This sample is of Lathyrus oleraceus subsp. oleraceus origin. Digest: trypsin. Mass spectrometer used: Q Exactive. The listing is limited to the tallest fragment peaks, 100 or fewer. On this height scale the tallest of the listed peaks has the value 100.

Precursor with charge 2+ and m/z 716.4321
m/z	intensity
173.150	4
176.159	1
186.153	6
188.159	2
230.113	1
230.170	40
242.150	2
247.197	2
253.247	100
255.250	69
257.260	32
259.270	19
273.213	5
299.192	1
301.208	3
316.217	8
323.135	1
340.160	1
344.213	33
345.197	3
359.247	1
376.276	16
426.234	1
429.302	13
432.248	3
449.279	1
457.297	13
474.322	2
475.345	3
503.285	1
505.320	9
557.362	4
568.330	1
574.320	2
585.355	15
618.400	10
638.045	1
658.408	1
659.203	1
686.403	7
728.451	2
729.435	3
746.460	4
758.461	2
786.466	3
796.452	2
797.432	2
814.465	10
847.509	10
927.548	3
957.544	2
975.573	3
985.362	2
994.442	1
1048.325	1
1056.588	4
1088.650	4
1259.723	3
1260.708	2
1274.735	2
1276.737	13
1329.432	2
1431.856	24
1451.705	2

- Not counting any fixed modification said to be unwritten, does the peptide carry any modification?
  Yes. Mods: a TMT 6/10/11-plex tag on the N-terminus and a TMT 6/10/11-plex tag on K8.

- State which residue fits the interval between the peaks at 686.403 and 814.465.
  The residue matching the gap of 128.062 is glutamine (Q), residue mass 128.059.

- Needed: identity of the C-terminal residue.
  K (lysine).

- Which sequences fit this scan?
    [TMT6plex]-NIQTQLEK[TMT6plex] - very high

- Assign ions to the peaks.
  230.170 = cleaved tag | 344.213 = b1 | 1431.856 = precursor | 376.276 = y1 | 585.355 = b3 | 457.297 = b2 | 429.302 = a2 | 618.400 = y3 | 814.465 = b5 | 847.509 = y5 | 505.320 = y2 | 316.217 = a1 | 686.403 = b4 | 557.362 = a3 | 1088.650 = y7 | 1056.588 = b7 | 746.460 = y4 | 927.548 = b6 | 786.466 = a5 | 975.573 = y6 | 729.435 = y4-NH3 | 728.451 = y4-H2O | 796.452 = b5-H2O | 797.432 = b5-NH3 | 658.408 = a4 | 568.330 = b3-NH3 | 359.247 = y1-NH3